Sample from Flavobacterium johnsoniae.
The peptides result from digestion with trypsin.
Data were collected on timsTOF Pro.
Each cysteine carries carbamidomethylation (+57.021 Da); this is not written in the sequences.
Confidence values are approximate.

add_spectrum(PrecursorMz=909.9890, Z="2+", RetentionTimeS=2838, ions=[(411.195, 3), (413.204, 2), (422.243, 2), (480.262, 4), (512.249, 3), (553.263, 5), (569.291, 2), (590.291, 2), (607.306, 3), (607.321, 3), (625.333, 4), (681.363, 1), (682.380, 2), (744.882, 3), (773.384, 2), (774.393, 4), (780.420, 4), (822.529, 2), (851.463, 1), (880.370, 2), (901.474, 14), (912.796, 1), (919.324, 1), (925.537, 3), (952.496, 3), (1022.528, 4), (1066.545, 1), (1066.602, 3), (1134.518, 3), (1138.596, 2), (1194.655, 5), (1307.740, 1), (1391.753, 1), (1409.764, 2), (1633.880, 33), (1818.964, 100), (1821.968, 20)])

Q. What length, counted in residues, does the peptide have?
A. 16 residues long.

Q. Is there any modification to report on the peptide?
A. None to report.

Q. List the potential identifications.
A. NAPQTIELTAVKENYK
Reliability: secure, 99%
Runners-up: none

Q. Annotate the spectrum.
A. 553.263 (y4), 681.363 (y5 +K), 780.420 (y6 +V), 851.463 (y7 +A), 952.496 (y8 +T), 1194.655 (y10 +EL), 1307.740 (y11 +I), 1633.880 (y14 +PQT), 411.195 (b4), 512.249 (b5 +T), 625.333 (b6 +I), 1138.596 (b11), 1391.753 (y12-17), 607.321 (b6-18), 1022.528 (b10-17), 901.474 (parent-17^2), 1818.964 (parent), 569.291 (int. PQTIE), 682.380 (int. PQTIEL)

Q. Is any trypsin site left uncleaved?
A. 1, C-terminal to K12.